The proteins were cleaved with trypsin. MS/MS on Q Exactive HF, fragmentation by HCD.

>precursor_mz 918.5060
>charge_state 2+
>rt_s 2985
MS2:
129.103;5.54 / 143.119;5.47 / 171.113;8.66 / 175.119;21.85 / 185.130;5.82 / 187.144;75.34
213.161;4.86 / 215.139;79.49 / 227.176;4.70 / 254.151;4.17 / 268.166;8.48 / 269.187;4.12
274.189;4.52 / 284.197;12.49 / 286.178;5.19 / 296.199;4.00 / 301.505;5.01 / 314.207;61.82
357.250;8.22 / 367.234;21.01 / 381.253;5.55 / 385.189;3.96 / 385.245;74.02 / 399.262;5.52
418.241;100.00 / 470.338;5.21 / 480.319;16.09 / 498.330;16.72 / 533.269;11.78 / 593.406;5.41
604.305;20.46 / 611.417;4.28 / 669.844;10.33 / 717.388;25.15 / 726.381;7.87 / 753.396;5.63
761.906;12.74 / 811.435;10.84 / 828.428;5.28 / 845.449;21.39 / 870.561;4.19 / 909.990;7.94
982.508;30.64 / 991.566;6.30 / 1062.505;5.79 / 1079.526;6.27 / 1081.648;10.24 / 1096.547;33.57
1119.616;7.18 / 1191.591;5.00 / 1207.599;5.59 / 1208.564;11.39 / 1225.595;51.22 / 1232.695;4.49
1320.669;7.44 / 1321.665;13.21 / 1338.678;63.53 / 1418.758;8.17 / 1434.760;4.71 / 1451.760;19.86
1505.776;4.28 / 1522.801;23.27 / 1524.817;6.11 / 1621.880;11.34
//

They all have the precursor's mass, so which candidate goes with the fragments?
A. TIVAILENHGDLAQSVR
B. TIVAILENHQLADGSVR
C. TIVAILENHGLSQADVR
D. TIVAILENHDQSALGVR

B, that is, TIVAILENHQLADGSVR.

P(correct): 99%
Peak identities: y(4) = 418.241, b(2) = 215.139, a(2) = 187.144, b(4) = 385.245, y(12) = 1338.678, b(3) = 314.207, y(11) = 1225.595, y(10) = 1096.547, y(9) = 982.508, y(7) = 717.388, y(14) = 1522.801, y(1) = 175.119, y(8) = 845.449, b(4)-H2O = 367.234, y(6) = 604.305, y(13) = 1451.760, b(5) = 498.330, b(5)-H2O = 480.319, y(14)++ = 761.906, int. IVA = 284.197, y(5) = 533.269, y(11)-NH3 = 1208.564, y(15) = 1621.880, y(15)++ = 811.435, y(12)++ = 669.844, int. VA = 171.113, a(4) = 357.250, b(13) = 1418.758, prec-NH3++ = 909.990, y(13)++ = 726.381, y(12)-H2O = 1320.669, b(10) = 1119.616, b(9) = 991.566, y(10)-NH3 = 1079.526, int. AI = 185.130, y(14)-NH3++ = 753.396, int. VA-CO = 143.119, b(6)-H2O = 593.406, y(8)-NH3 = 828.428, a(5) = 470.338, int. IV = 213.161, int. IL = 227.176, y(2) = 274.189, b(11) = 1232.695, b(6) = 611.417, y(14)-NH3 = 1505.776, b(3)-H2O = 296.199